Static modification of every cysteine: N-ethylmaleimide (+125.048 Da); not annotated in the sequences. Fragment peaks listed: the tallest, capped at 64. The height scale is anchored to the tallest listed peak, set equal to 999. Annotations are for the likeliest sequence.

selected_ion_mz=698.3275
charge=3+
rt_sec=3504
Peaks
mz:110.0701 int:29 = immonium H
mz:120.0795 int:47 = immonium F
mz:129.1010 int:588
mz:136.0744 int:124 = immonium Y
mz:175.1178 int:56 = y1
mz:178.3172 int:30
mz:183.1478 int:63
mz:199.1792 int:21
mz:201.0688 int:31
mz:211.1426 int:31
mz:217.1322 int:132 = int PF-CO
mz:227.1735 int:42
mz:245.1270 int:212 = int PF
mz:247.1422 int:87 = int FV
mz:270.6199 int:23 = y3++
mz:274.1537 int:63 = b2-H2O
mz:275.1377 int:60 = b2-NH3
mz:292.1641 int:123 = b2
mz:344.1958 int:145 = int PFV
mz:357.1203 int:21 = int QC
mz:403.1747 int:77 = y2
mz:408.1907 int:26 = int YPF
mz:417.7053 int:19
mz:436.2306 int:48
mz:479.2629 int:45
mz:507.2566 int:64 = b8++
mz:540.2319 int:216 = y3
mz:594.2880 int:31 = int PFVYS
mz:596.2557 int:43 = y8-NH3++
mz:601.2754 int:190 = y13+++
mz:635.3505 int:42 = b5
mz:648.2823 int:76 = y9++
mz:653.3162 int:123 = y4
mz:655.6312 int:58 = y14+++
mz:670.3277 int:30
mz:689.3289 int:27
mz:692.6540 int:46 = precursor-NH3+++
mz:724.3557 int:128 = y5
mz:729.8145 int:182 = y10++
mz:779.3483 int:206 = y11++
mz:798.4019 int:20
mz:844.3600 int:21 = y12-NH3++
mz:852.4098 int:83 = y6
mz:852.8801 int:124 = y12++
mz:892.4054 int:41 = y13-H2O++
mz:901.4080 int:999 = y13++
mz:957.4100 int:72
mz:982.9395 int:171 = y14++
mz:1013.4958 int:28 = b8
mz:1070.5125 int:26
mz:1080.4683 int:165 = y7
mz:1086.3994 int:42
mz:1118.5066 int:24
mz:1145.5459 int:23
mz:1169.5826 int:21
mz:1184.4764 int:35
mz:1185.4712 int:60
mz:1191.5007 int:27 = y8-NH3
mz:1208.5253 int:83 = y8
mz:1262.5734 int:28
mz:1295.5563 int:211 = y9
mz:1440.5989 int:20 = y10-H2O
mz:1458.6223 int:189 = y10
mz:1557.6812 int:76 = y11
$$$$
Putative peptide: KYPFVYSQCQAIHCR
Match confidence: 99%
Modified residues: only the fixed ones
Formula: C95H137N25O25S2
Monoisotopic mass: 2091.9659 Da
Precursor error: -2.5 ppm
Bond coverage: 14 of 14
Observed mass: 2091.961 Da
Residues the ladder does not order: none

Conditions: The study's record names Yarrowia lipolytica and Rhodotorula toruloides. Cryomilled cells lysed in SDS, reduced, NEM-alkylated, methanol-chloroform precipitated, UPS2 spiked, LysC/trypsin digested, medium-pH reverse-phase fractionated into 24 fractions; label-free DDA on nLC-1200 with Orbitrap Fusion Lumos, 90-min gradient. Sample details: strain: IFO0880; material: cells; method: label-free data-dependent acquisition, Orbitrap Fusion Lumos. The digesting enzyme was trypsin. Acquired with HCD fragmentation.